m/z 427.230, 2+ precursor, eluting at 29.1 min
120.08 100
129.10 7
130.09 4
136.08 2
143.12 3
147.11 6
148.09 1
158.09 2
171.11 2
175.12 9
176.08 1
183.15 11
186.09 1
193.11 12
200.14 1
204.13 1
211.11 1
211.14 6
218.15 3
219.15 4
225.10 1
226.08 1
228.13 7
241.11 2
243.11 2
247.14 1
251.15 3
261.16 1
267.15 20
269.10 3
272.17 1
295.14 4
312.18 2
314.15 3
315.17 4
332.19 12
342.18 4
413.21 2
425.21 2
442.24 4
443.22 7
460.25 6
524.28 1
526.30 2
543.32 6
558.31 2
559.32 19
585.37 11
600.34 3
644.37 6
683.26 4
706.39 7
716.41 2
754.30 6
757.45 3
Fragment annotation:
- immonium F, 120.08
- a2, 267.15
- y5, 559.32
- y3, 332.19
- y6, 706.39
- y4-NH3, 443.22
- int VQ, 228.13
- y1-H2O, 129.10
- y4, 460.25
- y1, 147.11
- y4-H2O, 442.24
- y3-NH3, 315.17
- int FV-CO, 219.15
- b2, 295.14
- int VQN, 342.18
- y1-NH3, 130.09
- y2, 218.15
- int QNA, 314.15
- int QN, 243.11
- int NA-CO, 158.09
- int VQNA, 413.21
- int FV, 247.14
- int NA, 186.09
- y2-H2O, 200.14
Putative peptide: FFVQNAK
Assignment confidence: near certain, 99%
Modifications: none
Elemental formula: C41H60N10O10
Calculated mass: 852.4494 Da
Matched intensity: 68%
Cleavages seen: 6 of 6
Protein: Tip-associated protein (Nxf2, Q4ZGD8)
Position in protein: 167-173
Organism: Mus musculus
Order taken from the database: none

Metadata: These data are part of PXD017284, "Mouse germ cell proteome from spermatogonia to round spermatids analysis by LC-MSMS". Sample from Mus musculus. Recorded for this sample: material: male germ cells; fraction: fraction 5. The proteins had been digested by trypsin. Mass spectrometer Q Exactive HF, fragmentation HCD.